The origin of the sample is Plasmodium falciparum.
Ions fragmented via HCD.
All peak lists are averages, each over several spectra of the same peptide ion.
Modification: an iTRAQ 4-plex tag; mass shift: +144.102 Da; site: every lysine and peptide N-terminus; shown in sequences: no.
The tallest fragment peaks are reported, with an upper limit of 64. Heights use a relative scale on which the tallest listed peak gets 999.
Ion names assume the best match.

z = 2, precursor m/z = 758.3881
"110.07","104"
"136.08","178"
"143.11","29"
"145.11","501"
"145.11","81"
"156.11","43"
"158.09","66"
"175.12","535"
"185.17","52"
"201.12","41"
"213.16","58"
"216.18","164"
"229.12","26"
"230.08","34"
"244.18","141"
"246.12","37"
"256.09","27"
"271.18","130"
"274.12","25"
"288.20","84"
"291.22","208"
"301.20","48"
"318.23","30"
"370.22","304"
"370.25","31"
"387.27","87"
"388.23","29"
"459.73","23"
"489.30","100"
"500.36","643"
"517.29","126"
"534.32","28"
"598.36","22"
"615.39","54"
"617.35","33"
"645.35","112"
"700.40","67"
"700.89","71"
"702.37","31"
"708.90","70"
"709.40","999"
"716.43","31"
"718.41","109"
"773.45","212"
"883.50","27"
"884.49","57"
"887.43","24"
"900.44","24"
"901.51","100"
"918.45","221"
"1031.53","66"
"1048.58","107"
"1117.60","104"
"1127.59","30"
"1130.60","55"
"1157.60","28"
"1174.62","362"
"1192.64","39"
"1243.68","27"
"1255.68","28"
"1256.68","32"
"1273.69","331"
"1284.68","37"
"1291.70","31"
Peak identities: y1 at 175.12 | y2 at 288.20 | y3 at 387.27 | y4 at 500.36 | y5 at 615.39 | y6 at 716.43 | y7 at 773.45 | y8 at 901.51 | y9 at 1048.58 | b1 at 244.18 | b2 at 301.20 | y1-NH3 at 158.09 | y2-NH3 at 271.18 | y3-NH3 at 370.25 | y5-NH3 at 598.36 | y8-H2O at 883.50 | y8-NH3 at 884.49 | y10-H3PO4 at 1117.60 | y11-H3PO4 at 1174.62 | b3-H3PO4 at 370.22 | b4-H3PO4 at 517.29 | b5-H3PO4 at 645.35 | b6-H3PO4 at 702.37 | b8-H3PO4 at 918.45 | b9-H3PO4 at 1031.53 | b10-H3PO4 at 1130.60 | b11-H3PO4 at 1243.68 | a1 at 216.18 | prec-H3PO4 2+ at 709.40 | IV-CO internal at 185.17 | DI-CO internal at 201.12 | IV internal at 213.16 | DI internal at 229.12 | tag ion at 145.11
What it could be:
1. VGS(ph)FQGTDIVIR (almost certain)
PTMs: phosphorylation on S3
Molecular formula: C61[13C]3H107N17[15N]O22P
Monoisotopic mass: 1514.7616 Da
Intensity explained: 74%
Residues the ladder does not order: none